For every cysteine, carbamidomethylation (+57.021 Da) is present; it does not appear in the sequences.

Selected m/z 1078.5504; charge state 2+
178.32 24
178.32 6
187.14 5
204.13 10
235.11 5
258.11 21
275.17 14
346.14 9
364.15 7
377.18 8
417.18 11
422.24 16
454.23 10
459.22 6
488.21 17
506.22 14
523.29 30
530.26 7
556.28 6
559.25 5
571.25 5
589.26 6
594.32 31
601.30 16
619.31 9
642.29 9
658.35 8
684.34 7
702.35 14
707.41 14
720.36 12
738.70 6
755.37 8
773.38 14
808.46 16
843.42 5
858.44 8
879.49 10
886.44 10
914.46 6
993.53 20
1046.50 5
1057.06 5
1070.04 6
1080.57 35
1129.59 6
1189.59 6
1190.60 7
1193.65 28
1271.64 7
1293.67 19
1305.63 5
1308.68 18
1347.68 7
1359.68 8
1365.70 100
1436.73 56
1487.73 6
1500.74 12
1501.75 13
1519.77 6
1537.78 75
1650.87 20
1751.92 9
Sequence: AADFTLTAGDLSNATLATFAGK
Confidence: high
Modifications: none
Chemical formula: C95H150N24O33
Error: +3.0 ppm
Intensity explained: 72%
Backbone bonds with an ion: 18 of 21
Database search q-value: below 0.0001
Neutral mass: 2155.086 Da
Explained peaks: [(204.13, "y2"), (275.17, "y3"), (422.24, "y4"), (523.29, "y5"), (594.32, "y6"), (707.41, "y7"), (808.46, "y8"), (879.49, "y9"), (993.53, "y10"), (1080.57, "y11"), (1193.65, "y12"), (1308.68, "y13"), (1365.70, "y14"), (1436.73, "y15"), (1537.78, "y16"), (1650.87, "y17"), (1751.92, "y18"), (258.11, "b3"), (506.22, "b5"), (619.31, "b6"), (720.36, "b7"), (1347.68, "y14-H2O"), (1519.77, "y16-H2O"), (488.21, "b5-H2O"), (601.30, "b6-H2O"), (702.35, "b7-H2O"), (773.38, "b8-H2O"), (1070.04, "precursor-NH3++"), (346.14, "int(DFT-H2O)"), (364.15, "int(DFT)"), (377.18, "int(TFAG)")]

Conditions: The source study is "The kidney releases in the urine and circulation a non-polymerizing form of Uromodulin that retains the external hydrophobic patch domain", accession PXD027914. Sample details: organism: Homo sapiens; method: Orbitrap Fusion Lumos, trypsin digest, EThcD. Digestion of the proteins employed trypsin. The experiment used HCD for fragmentation.